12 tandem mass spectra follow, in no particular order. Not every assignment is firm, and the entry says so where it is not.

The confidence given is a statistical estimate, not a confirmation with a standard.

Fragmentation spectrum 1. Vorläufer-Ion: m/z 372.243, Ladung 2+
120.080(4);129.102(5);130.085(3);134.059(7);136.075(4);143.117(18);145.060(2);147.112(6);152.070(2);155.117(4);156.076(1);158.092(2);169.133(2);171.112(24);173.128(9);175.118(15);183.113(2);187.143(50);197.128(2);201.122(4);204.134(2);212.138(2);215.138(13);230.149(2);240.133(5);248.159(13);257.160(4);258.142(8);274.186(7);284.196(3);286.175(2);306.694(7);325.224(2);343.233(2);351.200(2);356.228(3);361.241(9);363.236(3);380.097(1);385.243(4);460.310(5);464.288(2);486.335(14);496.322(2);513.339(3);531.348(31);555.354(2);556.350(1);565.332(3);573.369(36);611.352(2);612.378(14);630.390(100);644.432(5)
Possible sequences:
1. LGSLVVR | 0.85
2. none of these | 0.15
Formula: C33H62N10O9 | Bonds covered: 5 of 6 | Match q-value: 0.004 | Residues whose order the peaks leave open: L4-V5
Peak annotations: a2 = 143.117 | internal-GS = 145.060 | y1-NH3 = 158.092 | b2 = 171.112 | internal-SL-CO = 173.128 | y1 = 175.118 | internal-SL-H2O = 183.113 | internal-SL = 201.122 | a3 = 230.149 | b3-H2O = 240.133 | y2-NH3 = 257.160 | b3 = 258.142 | y2 = 274.186 | y6-H2O++ = 306.694 | y3-NH3 = 356.228 | precursor-H2O++ = 363.236 | y4 = 486.335 | y5-H2O = 555.354 | y5 = 573.369 | y6-H2O = 612.378 | y6 = 630.390

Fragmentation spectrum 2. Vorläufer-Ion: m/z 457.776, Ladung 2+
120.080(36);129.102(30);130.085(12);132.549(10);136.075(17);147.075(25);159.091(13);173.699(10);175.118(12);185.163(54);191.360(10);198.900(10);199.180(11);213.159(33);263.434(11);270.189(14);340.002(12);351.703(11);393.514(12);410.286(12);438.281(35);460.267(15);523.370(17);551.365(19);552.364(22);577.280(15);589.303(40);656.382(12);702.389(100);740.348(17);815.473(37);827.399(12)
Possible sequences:
1. VLLEWVR | 0.90
Formula: C44H71N11O10 | Bonds covered: 5 of 6 | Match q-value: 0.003 | Residues whose order the peaks leave open: W5-V6
Peak annotations: W immonium = 159.091 | y1 = 175.118 | a2 = 185.163 | b2 = 213.159 | y3 = 460.267 | y4 = 589.303 | y5 = 702.389 | y6 = 815.473

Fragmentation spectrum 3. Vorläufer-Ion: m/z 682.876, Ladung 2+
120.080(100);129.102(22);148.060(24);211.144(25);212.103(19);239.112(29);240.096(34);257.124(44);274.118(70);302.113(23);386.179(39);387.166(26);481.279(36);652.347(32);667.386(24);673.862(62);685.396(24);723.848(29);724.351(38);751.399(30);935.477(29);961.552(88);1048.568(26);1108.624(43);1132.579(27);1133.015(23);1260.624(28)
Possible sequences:
1. QQFPLVFQVMK | 0.80
2. none of these | 0.20
Peak annotations: F immonium = 120.080 | y1-H2O = 129.102 | internal-PL = 211.144 | b2-H2O = 239.112 | b2-NH3 = 240.096 | b2 = 257.124 | b3-H2O = 386.179 | b3-NH3 = 387.166 | y8++ = 481.279 | y5 = 652.347 | precursor-H2O++ = 673.862 | y8 = 961.552 | y9 = 1108.624

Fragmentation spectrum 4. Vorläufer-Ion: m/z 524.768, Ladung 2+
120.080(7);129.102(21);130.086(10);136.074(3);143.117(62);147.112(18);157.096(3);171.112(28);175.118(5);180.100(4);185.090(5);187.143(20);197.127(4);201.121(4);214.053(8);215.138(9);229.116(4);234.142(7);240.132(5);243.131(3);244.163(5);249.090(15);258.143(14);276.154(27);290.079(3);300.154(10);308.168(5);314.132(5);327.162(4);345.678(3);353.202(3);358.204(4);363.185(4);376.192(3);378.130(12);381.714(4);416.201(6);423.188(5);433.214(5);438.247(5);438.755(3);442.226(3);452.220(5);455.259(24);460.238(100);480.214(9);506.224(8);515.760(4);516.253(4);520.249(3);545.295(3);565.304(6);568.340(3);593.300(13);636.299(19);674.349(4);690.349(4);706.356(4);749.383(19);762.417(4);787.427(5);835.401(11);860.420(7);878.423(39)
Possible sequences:
1. AVELLC[Carbamidomethyl]ESK | 0.90
Formula: C44H77N11O16S | Bonds covered: 6 of 8 | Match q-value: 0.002 | Residues whose order the peaks leave open: A1-V2, L5-C6
Peak annotations: y1-H2O = 129.102 | y1-NH3 = 130.086 | a2 = 143.117 | y1 = 147.112 | b2 = 171.112 | y2 = 234.142 | b3 = 300.154 | y3 = 363.185 | precursor-H2O++ = 515.760 | precursor-NH3++ = 516.253 | y5 = 636.299 | y6 = 749.383 | y7-H2O = 860.420 | y7 = 878.423

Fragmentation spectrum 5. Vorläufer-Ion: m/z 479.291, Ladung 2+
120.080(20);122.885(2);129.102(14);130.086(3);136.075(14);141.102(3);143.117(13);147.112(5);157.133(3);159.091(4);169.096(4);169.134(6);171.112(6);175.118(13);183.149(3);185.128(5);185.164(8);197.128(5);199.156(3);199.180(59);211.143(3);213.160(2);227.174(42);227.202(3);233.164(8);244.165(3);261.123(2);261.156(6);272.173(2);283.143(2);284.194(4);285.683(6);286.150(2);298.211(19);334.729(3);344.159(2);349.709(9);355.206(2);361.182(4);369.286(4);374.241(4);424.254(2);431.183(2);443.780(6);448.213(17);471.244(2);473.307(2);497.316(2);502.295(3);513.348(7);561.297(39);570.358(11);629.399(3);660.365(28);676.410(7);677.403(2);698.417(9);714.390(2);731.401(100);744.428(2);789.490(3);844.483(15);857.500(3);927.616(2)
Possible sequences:
1. LLAVLSGER | 0.98
Formula: C42H76N12O13 | Bonds covered: 7 of 8 | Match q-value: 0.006 | Residues whose order the peaks leave open: G7-E8
Peak annotations: internal-AV-CO = 143.117 | internal-LA-CO = 157.133 | internal-AV = 171.112 | y1 = 175.118 | internal-LA = 185.128 | internal-VL-CO = 185.164 | a2 = 199.180 | internal-VL = 213.160 | b2 = 227.174 | internal-LAV = 284.194 | y2-H2O = 286.150 | b3 = 298.211 | y3-NH3 = 344.159 | y3 = 361.182 | y4-NH3 = 431.183 | y4 = 448.213 | y5 = 561.297 | y6 = 660.365 | y7 = 731.401 | y8 = 844.483

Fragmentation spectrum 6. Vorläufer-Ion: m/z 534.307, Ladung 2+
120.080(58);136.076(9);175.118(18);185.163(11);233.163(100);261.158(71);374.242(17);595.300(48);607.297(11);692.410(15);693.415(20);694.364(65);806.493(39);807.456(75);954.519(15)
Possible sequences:
1. LFIVFLC[Carbamidomethyl]R | 0.90
Formula: C52H82N12O10S | Bonds covered: 5 of 7 | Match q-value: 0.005 | Residues whose order the peaks leave open: F5-C7
Peak annotations: F immonium = 120.080 | y1 = 175.118 | a2 = 233.163 | b2 = 261.158 | b3 = 374.242 | y4 = 595.300 | y5 = 694.364 | y6 = 807.456 | y7 = 954.519

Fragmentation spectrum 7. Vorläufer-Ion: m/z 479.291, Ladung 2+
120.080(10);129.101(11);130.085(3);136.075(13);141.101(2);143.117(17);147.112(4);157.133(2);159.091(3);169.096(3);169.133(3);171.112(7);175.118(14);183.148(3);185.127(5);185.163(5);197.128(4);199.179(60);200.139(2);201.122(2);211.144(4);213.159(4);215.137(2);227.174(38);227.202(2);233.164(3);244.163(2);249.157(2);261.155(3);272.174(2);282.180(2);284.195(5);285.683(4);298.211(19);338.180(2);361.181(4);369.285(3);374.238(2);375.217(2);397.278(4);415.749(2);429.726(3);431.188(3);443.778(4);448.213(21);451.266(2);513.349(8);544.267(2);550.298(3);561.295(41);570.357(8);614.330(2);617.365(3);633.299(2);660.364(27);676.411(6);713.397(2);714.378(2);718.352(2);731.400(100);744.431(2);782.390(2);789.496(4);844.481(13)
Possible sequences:
1. LLAVLSGER | 0.99
Formula: C42H76N12O13 | Bonds covered: 7 of 8 | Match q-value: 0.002 | Residues whose order the peaks leave open: G7-E8
Peak annotations: internal-AV-CO = 143.117 | internal-LA-CO = 157.133 | internal-AV = 171.112 | y1 = 175.118 | internal-LA = 185.127 | internal-VL-CO = 185.163 | a2 = 199.179 | internal-LS = 201.122 | internal-VL = 213.159 | b2 = 227.174 | internal-LAV = 284.195 | b3 = 298.211 | y3 = 361.181 | a4 = 369.285 | b4 = 397.278 | y4-NH3 = 431.188 | y4 = 448.213 | y5-NH3 = 544.267 | y5 = 561.295 | y6 = 660.364 | y7-NH3 = 714.378 | y7 = 731.400 | y8 = 844.481

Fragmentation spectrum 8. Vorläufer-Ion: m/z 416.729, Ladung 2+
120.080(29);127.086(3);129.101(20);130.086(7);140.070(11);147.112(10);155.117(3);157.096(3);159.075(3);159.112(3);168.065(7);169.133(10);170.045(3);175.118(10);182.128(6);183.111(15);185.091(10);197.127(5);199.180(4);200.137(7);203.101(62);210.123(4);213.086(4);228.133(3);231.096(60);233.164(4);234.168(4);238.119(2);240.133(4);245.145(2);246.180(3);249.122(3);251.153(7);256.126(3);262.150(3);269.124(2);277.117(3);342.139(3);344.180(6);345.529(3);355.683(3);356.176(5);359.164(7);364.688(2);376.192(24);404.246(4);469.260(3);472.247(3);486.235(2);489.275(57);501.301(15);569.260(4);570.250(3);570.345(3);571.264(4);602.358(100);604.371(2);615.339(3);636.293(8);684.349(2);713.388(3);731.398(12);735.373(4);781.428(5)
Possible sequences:
1. TEIINSR | 0.98
Formula: C34H61N11O13 | Bonds covered: 6 of 6 | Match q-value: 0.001 | Residues whose order the peaks leave open: none
Peak annotations: y1 = 175.118 | internal-IN-CO = 200.137 | a2 = 203.101 | b2-H2O = 213.086 | internal-IN = 228.133 | b2 = 231.096 | y4++ = 245.145 | y2 = 262.150 | b3 = 344.180 | y3-NH3 = 359.164 | y3 = 376.192 | y4-NH3 = 472.247 | y4 = 489.275 | y5 = 602.358 | y6-H2O = 713.388 | y6 = 731.398

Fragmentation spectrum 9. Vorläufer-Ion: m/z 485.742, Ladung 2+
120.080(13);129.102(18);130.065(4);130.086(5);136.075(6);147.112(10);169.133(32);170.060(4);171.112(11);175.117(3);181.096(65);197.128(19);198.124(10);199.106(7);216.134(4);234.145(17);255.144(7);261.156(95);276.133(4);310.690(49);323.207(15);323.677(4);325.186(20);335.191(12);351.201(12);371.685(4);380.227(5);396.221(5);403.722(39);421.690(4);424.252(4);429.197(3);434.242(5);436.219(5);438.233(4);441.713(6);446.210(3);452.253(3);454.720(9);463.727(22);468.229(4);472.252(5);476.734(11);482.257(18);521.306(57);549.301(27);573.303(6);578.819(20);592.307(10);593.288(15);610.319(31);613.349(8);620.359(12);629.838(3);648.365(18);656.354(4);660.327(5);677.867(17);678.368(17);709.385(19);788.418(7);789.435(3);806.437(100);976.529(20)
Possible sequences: no reliable match

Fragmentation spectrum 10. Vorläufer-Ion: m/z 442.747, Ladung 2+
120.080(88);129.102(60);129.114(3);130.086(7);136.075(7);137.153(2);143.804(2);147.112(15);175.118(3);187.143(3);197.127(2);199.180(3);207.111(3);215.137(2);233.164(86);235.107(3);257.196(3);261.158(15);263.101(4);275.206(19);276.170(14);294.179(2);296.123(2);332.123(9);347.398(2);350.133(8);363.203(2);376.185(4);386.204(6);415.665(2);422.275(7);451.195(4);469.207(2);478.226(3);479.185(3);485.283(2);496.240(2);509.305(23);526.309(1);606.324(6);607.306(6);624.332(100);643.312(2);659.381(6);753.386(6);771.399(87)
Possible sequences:
1. LFDYAKK | 0.80
2. none of these | 0.20
Peak annotations: F immonium = 120.080 | y1-H2O = 129.102 | y1-NH3 = 130.086 | Y immonium = 136.075 | y1 = 147.112 | internal-YA-CO = 207.111 | a2 = 233.164 | internal-YA = 235.107 | y2-H2O = 257.196 | b2 = 261.158 | internal-FD = 263.101 | y2 = 275.206 | internal-DYA = 350.133 | internal-YAK = 363.203 | b3 = 376.185 | y6++ = 386.204 | internal-DYAK = 478.226 | y4 = 509.305 | y5-H2O = 606.324 | y5-NH3 = 607.306 | y5 = 624.332 | y6-H2O = 753.386 | y6 = 771.399

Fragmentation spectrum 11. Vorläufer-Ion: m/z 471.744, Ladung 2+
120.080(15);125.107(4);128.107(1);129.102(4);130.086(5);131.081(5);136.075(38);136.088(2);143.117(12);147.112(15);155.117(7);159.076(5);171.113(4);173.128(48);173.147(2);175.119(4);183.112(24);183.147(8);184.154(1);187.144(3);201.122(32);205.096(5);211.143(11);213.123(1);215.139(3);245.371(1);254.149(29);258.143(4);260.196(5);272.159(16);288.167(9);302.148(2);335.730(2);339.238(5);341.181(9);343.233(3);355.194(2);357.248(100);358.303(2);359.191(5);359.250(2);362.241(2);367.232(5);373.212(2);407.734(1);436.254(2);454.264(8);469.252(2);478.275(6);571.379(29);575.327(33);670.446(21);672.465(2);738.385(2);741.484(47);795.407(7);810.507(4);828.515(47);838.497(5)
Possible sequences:
1. FGYPGFVR | 0.80
2. none of these | 0.20
Peak annotations: F immonium = 120.080 | Y immonium = 136.075 | y1 = 175.119 | b2 = 205.096 | y5++ = 288.167 | y4 = 478.275 | y5 = 575.327 | y6 = 738.385 | y7 = 795.407

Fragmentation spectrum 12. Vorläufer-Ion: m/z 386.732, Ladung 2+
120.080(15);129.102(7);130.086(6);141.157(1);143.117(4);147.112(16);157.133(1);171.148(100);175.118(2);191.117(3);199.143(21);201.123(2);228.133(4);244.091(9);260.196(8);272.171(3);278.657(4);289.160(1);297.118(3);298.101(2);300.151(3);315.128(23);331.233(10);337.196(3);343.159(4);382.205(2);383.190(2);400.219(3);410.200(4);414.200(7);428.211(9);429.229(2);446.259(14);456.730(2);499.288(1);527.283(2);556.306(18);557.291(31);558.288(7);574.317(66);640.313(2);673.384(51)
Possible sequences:
1. VVQDAIK | 0.98
Formula: C34H61N9O11 | Bonds covered: 6 of 6 | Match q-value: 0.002 | Residues whose order the peaks leave open: none
Peak annotations: y1-H2O = 129.102 | y1-NH3 = 130.086 | y1 = 147.112 | a2 = 171.148 | b2 = 199.143 | internal-VQ = 228.133 | internal-QD = 244.091 | y2 = 260.196 | y5-H2O++ = 278.657 | internal-DAI = 300.151 | internal-QDA = 315.128 | y3 = 331.233 | y6++ = 337.196 | internal-VQD = 343.159 | internal-QDAI = 428.211 | y4-NH3 = 429.229 | y4 = 446.259 | y5-H2O = 556.306 | y5-NH3 = 557.291 | y5 = 574.317 | y6 = 673.384

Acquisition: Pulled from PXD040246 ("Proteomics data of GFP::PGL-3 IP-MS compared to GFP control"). The origin of the sample is Caenorhabditis elegans. Recorded for this sample: material: embryos; treatment: heat stress (26 °C); extract: GFP-Trap immunoprecipitation. For digestion, trypsin was used. Acquisition details: instrument Orbitrap Exploris 480, fragmentation HCD.